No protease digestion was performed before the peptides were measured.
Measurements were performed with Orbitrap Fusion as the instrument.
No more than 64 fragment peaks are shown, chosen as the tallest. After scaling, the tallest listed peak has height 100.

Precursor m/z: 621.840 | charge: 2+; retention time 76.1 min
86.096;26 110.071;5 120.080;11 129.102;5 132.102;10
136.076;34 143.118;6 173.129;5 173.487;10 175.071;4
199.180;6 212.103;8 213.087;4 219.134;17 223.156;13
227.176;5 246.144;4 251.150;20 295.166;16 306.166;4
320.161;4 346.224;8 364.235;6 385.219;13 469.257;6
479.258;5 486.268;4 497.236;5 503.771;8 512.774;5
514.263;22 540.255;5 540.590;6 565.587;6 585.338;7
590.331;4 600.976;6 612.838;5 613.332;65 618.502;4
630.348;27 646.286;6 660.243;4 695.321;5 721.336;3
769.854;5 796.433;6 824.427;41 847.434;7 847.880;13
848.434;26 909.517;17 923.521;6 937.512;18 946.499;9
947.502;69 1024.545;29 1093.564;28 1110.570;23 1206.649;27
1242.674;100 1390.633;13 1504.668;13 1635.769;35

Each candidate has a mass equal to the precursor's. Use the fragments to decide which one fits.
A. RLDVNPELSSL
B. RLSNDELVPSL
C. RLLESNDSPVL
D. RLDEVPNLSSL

D, peptide RLDEVPNLSSL. Matched b and y ions stand at 9 for A, 4 for B, 1 for C and 12 for D.

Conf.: 99%
Fragment matches:
* 86.096 = immonium L/I
* 132.102 = y1
* 219.134 = y2
* 306.166 = y3
* 385.219 = b3
* 469.257 = b8(2+)
* 486.268 = a4
* 497.236 = b4-NH3
* 503.771 = b9-H2O(2+)
* 512.774 = b9(2+)
* 514.263 = b4
* 585.338 = a5
* 612.838 = parent-H2O(2+)
* 613.332 = b5
* 630.348 = y6
* 796.433 = a7
* 824.427 = b7
* 909.517 = a8
* 937.512 = b8
* 1024.545 = b9
* 1093.564 = b10-H2O
* 1242.674 = parent
Further peaks fit a co-eluting peptide: HLLPEEQVYL/2 at m/z 620.83, with b2 251.150, y2 295.166, b3 364.235, b5 590.331, b7 847.434, b8 946.499